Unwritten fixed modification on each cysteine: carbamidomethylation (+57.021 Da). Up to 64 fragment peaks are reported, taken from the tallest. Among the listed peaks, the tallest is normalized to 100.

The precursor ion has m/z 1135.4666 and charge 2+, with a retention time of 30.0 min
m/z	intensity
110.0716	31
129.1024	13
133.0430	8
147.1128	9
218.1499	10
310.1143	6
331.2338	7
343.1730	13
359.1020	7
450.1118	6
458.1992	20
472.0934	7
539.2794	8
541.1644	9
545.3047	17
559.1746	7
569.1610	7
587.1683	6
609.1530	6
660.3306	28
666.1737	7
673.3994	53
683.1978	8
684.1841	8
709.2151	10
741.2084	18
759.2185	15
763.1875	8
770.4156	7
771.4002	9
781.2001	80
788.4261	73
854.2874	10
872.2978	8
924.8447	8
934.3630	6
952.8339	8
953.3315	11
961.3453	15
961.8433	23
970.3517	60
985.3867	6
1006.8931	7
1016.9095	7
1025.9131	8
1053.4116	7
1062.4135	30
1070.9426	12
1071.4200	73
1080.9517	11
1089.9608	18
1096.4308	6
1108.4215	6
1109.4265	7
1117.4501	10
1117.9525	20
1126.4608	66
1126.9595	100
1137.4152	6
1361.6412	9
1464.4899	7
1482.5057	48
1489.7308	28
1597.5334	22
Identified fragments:
147.11 → y(1)
218.15 → y(2)
331.23 → y(3)
673.40 → y(6)
788.43 → y(7)
1489.73 → y(13)
472.09 → b(3)
609.15 → b(4)
666.17 → b(5)
781.20 → b(6)
1482.51 → b(12)
1597.53 → b(13)
970.35 → b(16)(2+)
1062.41 → b(18)(2+)
129.10 → y(1)-H2O
770.42 → y(7)-H2O
771.40 → y(7)-NH3
763.19 → b(6)-H2O
1464.49 → b(12)-H2O
961.35 → b(16)-H2O(2+)
961.84 → b(16)-NH3(2+)
1053.41 → b(18)-H2O(2+)
1126.46 → precursor-H2O(2+)
1126.96 → precursor-NH3(2+)
310.11 → int(HGD)
343.17 → int(DRA)
458.20 → int(ADDR)
110.07 → immonium H
133.04 → immonium C(cam)
Best hit: ECCHGDLLECADDRADLAK + a sodium ion in place of a proton (+21.982 Da) (site open), probability 90%
Measured neutral mass: 2268.919 Da

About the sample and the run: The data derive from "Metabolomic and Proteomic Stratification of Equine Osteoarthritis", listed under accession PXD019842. The sample material stems from Equus caballus. The sample: material: synovial fluid; extract: native (no depletion). The protein sample was treated with trypsin for digestion. For these measurements the instrument was Q Exactive.